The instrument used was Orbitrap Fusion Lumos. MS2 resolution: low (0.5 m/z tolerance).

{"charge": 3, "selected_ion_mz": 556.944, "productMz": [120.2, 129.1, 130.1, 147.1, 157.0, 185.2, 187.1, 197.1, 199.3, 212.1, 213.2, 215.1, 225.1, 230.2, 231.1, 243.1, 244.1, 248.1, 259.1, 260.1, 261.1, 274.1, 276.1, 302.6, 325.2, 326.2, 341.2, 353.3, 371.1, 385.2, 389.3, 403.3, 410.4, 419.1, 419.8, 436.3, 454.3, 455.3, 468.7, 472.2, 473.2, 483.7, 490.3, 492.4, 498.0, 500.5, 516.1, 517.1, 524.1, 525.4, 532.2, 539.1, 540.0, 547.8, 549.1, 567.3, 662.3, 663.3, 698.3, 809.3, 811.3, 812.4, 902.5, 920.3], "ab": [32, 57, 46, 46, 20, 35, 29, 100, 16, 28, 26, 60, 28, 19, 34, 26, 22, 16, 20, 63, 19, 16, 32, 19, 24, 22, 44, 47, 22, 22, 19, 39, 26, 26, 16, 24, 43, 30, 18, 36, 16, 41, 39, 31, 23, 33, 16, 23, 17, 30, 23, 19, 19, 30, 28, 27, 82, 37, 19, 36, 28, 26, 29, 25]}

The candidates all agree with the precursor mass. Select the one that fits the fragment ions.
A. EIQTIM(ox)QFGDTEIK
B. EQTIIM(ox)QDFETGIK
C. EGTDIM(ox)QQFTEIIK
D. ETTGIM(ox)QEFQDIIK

A, that is, EIQTIM(ox)QFGDTEIK.

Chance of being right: 99%
Ions assigned: 120.2 = immonium F; 129.1 = y1-H2O; 147.1 = y1; 215.1 = a2; 225.1 = b2-H2O; 243.1 = b2; 260.1 = y2; 371.1 = b3; 389.3 = y3; 472.2 = b4; 490.3 = y4; 567.3 = b5-H2O; 662.3 = y6; 663.3 = y6 iso1; 809.3 = y7